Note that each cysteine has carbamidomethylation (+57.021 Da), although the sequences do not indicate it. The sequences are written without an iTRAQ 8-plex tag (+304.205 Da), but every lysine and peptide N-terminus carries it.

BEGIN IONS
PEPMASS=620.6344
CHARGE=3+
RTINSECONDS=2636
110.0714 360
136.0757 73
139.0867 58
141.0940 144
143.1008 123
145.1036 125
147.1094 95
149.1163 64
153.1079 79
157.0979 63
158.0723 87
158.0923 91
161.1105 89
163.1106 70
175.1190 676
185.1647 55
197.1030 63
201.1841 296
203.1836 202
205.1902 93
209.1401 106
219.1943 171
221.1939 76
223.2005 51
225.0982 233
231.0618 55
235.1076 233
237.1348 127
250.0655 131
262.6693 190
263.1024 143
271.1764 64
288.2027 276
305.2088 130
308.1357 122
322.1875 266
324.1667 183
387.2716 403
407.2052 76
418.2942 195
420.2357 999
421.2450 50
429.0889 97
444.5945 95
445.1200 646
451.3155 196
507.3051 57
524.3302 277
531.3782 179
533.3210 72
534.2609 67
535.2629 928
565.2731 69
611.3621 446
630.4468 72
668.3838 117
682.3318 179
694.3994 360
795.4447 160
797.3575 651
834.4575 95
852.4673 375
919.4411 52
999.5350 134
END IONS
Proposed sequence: DDFDFGTM(ox)SHVIR (near certain, 99%)
Chemical formula: C74[13C]7H122N21[15N]O26S
Monoisotopic mass: 1858.8827 Da
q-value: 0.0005
Observed mass: 1858.881 Da
Matched peaks: 175.1190 y1+ | 288.2027 y2+ | 387.2716 y3+ | 524.3302 y4+ | 262.6693 y4++ | 611.3621 y5+ | 420.2357 b1+ | 535.2629 b2+ | 682.3318 b3+ | 797.3575 b4+ | 158.0923 y1-NH3+ | 271.1764 y2-NH3+ | 507.3051 y4-NH3+ | 694.3994 y6-CH4SO+ | 795.4447 y7-CH4SO+ | 852.4673 y8-CH4SO+ | 999.5350 y9-CH4SO+ | 197.1030 int. SH-CO | 209.1401 int. HV-CO | 225.0982 int. SH | 235.1076 int. DF-CO | 237.1348 int. HV | 263.1024 int. DF | 324.1667 int. SHV | 110.0714 immonium H | 305.2088 cleaved tag | 421.2450 b1+ M+1

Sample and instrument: The sample material stems from Rattus rattus. Experimental condition: material: INS-1E insulinoma cells; strain: INS-1E. Enzymatic digestion was performed using trypsin. The mass spectrometer used was LTQ Orbitrap Velos, with HCD as the fragmentation method.